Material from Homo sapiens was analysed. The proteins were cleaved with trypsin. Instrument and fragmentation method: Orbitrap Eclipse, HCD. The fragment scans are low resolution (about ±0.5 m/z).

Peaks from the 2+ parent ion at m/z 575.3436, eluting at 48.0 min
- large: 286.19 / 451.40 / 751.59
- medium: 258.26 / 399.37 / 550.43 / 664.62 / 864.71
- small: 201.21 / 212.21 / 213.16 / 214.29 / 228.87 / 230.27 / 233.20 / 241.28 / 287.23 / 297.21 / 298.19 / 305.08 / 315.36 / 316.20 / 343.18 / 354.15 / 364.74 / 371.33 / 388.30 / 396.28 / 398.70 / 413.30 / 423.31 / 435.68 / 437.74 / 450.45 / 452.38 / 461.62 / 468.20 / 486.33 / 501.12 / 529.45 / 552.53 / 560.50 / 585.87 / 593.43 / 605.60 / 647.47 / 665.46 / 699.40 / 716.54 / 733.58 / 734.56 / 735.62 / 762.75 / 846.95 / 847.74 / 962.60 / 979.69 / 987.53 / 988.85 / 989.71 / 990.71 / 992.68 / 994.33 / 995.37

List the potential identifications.
1. GLDISNVK(tmtpro) (prob. 99%)

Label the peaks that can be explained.
- 451.40: y1
- 550.43: y2
- 664.62: y3
- 751.59: y4
- 864.71: y5
- 979.69: y6
- 286.19: b3
- 399.37: b4
- 486.33: b5
- 699.40: b7
- 647.47: y3-NH3
- 733.58: y4-H2O
- 734.56: y4-NH3
- 962.60: y6-NH3
- 258.26: a3
- 371.33: a4
- 452.38: y1 13C
- 665.46: y3 13C
- 735.62: y4-NH3 13C

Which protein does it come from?
ATP-dependent RNA helicase DDX3X (DDX3X, O00571), residues 504 to 511.

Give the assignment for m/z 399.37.
Ion: b4. m/z: 399.37. Corresponds to the first 4 residues (GLDI), charge 1+.

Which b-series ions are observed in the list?
b3, b4, b5 and b7.